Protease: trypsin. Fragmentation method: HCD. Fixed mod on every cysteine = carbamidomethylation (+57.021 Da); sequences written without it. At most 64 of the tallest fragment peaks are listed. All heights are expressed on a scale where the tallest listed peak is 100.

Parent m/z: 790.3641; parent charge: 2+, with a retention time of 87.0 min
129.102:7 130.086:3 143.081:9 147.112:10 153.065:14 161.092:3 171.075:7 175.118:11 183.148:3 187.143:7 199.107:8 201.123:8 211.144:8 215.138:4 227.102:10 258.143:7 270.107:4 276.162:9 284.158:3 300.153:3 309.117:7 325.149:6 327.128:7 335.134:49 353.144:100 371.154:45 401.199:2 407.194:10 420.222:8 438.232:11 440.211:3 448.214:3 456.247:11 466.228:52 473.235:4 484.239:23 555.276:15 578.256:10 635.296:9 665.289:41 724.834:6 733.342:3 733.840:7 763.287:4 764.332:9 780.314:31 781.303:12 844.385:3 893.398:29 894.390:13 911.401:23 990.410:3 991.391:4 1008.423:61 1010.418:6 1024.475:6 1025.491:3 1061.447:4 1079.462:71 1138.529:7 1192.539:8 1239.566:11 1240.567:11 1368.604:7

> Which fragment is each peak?
ion	m/z
y1	147.11
y3	407.19
y5	578.26
y6	665.29
y7	780.31
y8	893.40
y9	1008.42
y10	1079.46
y11	1192.54
y1-H2O	129.10
y1-NH3	130.09
y2-H2O	258.14
y7-NH3	763.29
y9-H2O	990.41
y9-NH3	991.39
y10-H2O	1061.45
b3-NH3	270.11
b4-NH3	371.15
b5-NH3	484.24
b6-NH3	555.28
internal-TL-CO	187.14
internal-TL	215.14
internal-LAD	300.15
internal-TLAD	401.20

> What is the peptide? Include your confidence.
QASTLADLDSGNMEK
Chance of being right: 99%

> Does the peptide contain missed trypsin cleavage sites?
Missed sites: 0.

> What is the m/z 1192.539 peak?
At m/z 1192.539: y11, corresponding to the last 11 residues (LADLDSGNMEK), charge 1+.

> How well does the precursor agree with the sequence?
The calculated m/z comes out at 790.3671, for an error of -3.7 ppm.